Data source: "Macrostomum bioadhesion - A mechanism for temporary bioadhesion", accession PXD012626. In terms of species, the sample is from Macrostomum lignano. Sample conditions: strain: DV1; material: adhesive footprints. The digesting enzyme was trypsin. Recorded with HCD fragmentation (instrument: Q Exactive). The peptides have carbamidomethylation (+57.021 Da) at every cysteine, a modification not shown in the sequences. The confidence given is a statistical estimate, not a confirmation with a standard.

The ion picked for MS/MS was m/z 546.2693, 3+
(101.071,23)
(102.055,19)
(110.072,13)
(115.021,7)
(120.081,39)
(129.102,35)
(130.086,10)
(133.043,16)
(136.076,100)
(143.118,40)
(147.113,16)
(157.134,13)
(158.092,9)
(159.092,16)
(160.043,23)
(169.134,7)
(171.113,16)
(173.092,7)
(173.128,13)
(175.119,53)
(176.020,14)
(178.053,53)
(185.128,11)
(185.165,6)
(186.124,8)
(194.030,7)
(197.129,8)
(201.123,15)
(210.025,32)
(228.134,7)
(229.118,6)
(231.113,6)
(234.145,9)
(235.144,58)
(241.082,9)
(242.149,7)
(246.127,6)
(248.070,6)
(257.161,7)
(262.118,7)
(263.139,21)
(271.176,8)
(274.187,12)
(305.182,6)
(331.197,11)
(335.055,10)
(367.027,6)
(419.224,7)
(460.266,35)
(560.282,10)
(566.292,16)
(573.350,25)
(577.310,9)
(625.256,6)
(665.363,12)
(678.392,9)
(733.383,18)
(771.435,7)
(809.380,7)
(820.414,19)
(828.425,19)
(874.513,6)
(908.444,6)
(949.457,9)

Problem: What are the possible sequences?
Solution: KWSSAQESCIWVR, 0.99

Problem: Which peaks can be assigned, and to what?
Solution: 101.07 immonium Q, 102.06 immonium E, 133.04 immonium C(cam), 158.09 b2²⁺, 159.09 immonium W, 175.12 y1, 257.16 y2-NH3, 274.19 y2, 460.27 y3, 560.28 b5, 573.35 y4, 733.38 y5, 820.41 y6, 949.46 y7

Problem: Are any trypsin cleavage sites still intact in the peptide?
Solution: The chain stayed uncut after K1, which makes 1.